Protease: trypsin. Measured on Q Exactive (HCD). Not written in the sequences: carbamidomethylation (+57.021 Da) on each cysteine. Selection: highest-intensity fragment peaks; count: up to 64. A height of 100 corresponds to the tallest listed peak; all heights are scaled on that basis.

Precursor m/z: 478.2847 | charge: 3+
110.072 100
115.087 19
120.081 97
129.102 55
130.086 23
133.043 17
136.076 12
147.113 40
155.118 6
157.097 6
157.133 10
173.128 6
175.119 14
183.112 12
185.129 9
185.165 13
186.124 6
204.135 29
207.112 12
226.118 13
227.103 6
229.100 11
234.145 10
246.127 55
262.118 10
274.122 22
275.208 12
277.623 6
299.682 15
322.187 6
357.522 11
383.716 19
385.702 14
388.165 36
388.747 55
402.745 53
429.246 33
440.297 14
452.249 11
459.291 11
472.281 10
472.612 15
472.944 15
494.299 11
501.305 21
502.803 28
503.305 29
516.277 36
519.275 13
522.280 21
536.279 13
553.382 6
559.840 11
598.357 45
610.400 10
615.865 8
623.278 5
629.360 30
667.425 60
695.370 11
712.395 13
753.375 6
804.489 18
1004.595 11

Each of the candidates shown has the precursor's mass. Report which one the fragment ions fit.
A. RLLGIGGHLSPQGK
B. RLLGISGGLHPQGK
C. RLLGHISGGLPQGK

A - RLLGIGGHLSPQGK. The matched b and y ions number 15 for A, 7 for B and 6 for C.

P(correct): 0.99
Annotation: imm(H) 110.072, b7 667.425, y1-H2O 129.102, b8++ 402.745, y1 147.113, y5 516.277, y4 429.246, y6 629.360, b10++ isotope 503.305, y2 204.135, b10++ 502.803, y1-NH3 130.086, y7++ 383.716, b8 804.489, precursor-NH3+++ isotope 472.944, precursor-NH3+++ 472.612, b4 440.297, PQ internal 226.118, b9++ 459.291, b10 1004.595, b6 610.400, precursor-H2O+++ 472.281, y2-H2O 186.124, b5 553.382